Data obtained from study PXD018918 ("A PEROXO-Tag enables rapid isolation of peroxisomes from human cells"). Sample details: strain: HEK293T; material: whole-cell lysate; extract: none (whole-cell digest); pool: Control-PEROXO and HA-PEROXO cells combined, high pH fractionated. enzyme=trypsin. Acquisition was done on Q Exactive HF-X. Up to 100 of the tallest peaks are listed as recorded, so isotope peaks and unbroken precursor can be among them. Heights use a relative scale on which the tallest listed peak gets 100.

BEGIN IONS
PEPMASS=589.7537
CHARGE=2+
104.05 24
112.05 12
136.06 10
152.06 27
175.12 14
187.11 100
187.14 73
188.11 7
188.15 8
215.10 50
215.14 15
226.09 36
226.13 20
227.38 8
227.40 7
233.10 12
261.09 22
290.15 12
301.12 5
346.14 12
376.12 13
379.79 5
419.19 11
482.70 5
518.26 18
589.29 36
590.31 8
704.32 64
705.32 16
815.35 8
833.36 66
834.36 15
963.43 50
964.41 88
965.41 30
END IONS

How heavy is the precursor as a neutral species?
(m/z − 1.00728) × 2 = 1177.493 Da.

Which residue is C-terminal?
Arginine (R)

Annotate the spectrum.
- 104.05: imm. M
- 175.12: y1
- 187.11: a2
- 188.11: a2 iso1
- 215.10: b2
- 233.10: int. ME-CO
- 261.09: int. ME
- 290.15: y2
- 346.14: b3
- 376.12: int. MED
- 419.19: y3
- 482.70: y8(2+)
- 518.26: y4
- 704.32: y6
- 705.32: y6 iso1
- 815.35: y7-H2O
- 833.36: y7
- 834.36: y7 iso1
- 964.41: y8
- 965.41: y8 iso1

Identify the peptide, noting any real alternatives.
DVMEDAVEDR (99%)

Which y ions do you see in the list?
y1, y2, y3, y4, y6, y7 and y8.

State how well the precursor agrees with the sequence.
The error is +0.6 ppm relative to the theoretical m/z of 589.7533.

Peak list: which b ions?
b2 and b3.

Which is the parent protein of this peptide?
Syntaxin-binding protein 2 (STXBP2, Q15833), residues 481 to 490.